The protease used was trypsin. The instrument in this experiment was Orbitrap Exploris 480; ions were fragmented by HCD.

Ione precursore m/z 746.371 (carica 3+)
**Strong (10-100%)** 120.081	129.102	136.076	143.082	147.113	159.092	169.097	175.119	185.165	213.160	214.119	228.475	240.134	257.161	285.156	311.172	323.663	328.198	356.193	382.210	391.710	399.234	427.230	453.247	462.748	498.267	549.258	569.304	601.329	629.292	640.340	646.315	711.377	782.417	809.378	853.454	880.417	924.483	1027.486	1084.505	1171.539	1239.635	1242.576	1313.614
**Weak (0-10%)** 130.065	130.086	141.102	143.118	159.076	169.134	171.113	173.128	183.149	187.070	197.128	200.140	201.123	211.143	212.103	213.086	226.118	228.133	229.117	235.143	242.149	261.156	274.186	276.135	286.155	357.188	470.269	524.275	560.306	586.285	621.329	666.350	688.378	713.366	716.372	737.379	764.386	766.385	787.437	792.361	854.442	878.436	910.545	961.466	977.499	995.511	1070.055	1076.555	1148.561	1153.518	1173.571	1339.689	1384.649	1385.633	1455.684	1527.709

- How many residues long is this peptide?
  26 residues in total.

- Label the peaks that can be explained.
  175.12 -> y1 +R, 549.26 -> y5, 646.32 -> y6 +P, 323.66 -> y6 2+, 809.38 -> y7 +Y, 880.42 -> y8 +A, 1027.49 -> y9 +F, 1084.51 -> y10 +G, 1171.54 -> y11 +S, 1242.58 -> y12 +A, 1313.61 -> y13 +A, 1384.65 -> y14 +A, 1455.68 -> y15 +A, 143.08 -> b2 +AA, 214.12 -> b3 +A, 285.16 -> b4 +A, 356.19 -> b5 +A, 427.23 -> b6 +A, 498.27 -> b7 +A, 569.30 -> b8 +A, 640.34 -> b9 +A, 711.38 -> b10 +A, 782.42 -> b11 +A, 853.45 -> b12 +A, 924.48 -> b13 +A, 629.29 -> y6-NH3, 1153.52 -> y11-H2O, 257.16 -> a4, 328.20 -> a5, 399.23 -> a6, 470.27 -> a7, 159.08 -> int. AS, 276.14 -> int. GFA, 120.08 -> F immonium, 136.08 -> Y immonium

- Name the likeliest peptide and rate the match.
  {"AAAAAAAAAAAAAAASGFAYPGTSER": "99%"}
Likely also present: LVEGILHAPDAGWGNLVYVVNYPKDNK [z=4] - 147.11 -> y1, 213.16 -> b2, 261.16 -> y2, 601.33 -> y5, 878.44 -> y7, 977.50 -> y8, 1239.64 -> y10